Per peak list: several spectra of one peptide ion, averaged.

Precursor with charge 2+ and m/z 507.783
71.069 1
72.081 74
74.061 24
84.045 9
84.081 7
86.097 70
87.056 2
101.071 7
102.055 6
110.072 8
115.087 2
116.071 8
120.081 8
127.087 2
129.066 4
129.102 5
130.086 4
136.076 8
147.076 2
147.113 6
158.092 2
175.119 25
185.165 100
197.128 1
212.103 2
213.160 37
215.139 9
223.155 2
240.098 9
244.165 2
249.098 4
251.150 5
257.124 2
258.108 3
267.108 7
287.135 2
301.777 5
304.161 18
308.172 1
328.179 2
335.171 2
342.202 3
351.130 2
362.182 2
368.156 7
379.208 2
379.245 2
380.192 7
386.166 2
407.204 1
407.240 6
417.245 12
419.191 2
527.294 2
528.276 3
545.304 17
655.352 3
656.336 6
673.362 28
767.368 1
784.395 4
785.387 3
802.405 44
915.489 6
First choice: VLEQQIER
Confidence in the match: very strong, 99%
Modified residues: none
Intensity explained: 76%
Protein: Serine/threonine kinase YeaG (yeaG, P0ACY3)
Residues: 449-456
Species: Escherichia coli
Annotation:
71.069 1 unassigned
72.081 74 V immonium
74.061 24 unassigned
84.045 9 E-H2O immonium
84.081 7 unassigned
86.097 70 L/I immonium
87.056 2 unassigned
101.071 7 Q immonium
102.055 6 E immonium
110.072 8 unassigned
115.087 2 unassigned
116.071 8 unassigned
120.081 8 unassigned
127.087 2 unassigned
129.066 4 unassigned
129.102 5 unassigned
130.086 4 unassigned
136.076 8 unassigned
147.076 2 unassigned
147.113 6 unassigned
158.092 2 y1-NH3
175.119 25 y1
185.165 100 a2
197.128 1 unassigned
212.103 2 unassigned
213.160 37 b2
215.139 9 unassigned
223.155 2 unassigned
240.098 9 EQ-H2O internal
244.165 2 unassigned
249.098 4 unassigned
251.150 5 unassigned
257.124 2 QQ internal
258.108 3 EQ internal
267.108 7 unassigned
287.135 2 y2-NH3
301.777 5 unassigned
304.161 18 y2
308.172 1 unassigned
328.179 2 y5-H2O^2+
335.171 2 unassigned
342.202 3 b3
351.130 2 unassigned
362.182 2 unassigned
368.156 7 EQQ-H2O internal
379.208 2 unassigned
379.245 2 unassigned
380.192 7 unassigned
386.166 2 EQQ internal
407.204 1 unassigned
407.240 6 unassigned
417.245 12 y3
419.191 2 unassigned
527.294 2 y4-H2O
528.276 3 y4-NH3
545.304 17 y4
655.352 3 y5-H2O
656.336 6 y5-NH3
673.362 28 y5
767.368 1 unassigned
784.395 4 y6-H2O
785.387 3 y6-H2O isotope
802.405 44 y6
915.489 6 y7

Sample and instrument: In terms of species, the sample is from Escherichia coli. The data were collected using HCD fragmentation.